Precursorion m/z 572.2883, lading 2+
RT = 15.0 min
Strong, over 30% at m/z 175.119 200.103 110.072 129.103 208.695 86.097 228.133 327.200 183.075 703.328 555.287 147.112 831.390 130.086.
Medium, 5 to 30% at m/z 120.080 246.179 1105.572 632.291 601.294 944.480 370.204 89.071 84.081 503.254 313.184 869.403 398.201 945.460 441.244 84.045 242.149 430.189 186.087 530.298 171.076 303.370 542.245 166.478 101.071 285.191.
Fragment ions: 84.045 imm(E-H2O), 86.097 imm(L/I), 101.071 imm(Q), 175.119 y1, 183.075 b2-NH3, 200.103 b2, 242.149 internal QL, 285.191 a3, 313.184 b3, 370.204 internal QLQ, 441.244 b4, 503.254 y4, 632.291 y5, 703.328 y6, 831.390 y7, 944.480 y8
Possible peptides:
1) AQLQAEAQER	0.99
Error: -5.2 ppm
Protein: Large ribosomal subunit protein mL64 (GADD45GIP1, A0ABI8AS52)
Protein's organism: Felis catus
Precursor neutral mass: 1142.562 Da
Residues the ladder does not order: A1-Q2, A7-E9

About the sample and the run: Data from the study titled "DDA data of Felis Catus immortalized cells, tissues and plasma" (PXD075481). This sample is of Felis catus origin. Recorded for this sample: material: brain tissue; health: healthy. For digestion, trypsin was used. These are HCD spectra acquired on Q Exactive HF.